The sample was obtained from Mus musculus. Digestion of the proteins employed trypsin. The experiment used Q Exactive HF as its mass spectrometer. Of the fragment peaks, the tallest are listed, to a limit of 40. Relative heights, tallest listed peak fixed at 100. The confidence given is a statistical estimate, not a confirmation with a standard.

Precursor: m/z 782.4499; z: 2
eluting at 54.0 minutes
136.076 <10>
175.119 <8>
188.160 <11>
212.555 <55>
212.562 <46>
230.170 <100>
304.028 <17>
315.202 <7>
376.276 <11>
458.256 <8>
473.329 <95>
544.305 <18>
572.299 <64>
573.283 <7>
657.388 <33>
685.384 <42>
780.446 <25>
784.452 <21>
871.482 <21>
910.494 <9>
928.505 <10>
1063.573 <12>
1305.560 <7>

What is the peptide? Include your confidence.
1) (tmt)-GGNNLVSGYPK(tmt) [0.99]

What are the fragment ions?
- y1, 376.28
- y2, 473.33
- y5, 780.45
- b3, 458.26
- b4, 572.30
- b5, 685.38
- b6, 784.45
- b7, 871.48
- b8, 928.51
- b8-18, 910.49
- a4, 544.31
- a5, 657.39
- imm Y, 136.08
- whole tag, 230.17

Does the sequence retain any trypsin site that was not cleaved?
Missed sites: 0.

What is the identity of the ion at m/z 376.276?
m/z 376.276 corresponds to y1, i.e. the last residue (K), charge 1+.

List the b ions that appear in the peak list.
b3, b4, b5, b6, b7 and b8.

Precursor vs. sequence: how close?
Expected m/z 782.4484; deviation +1.9 ppm.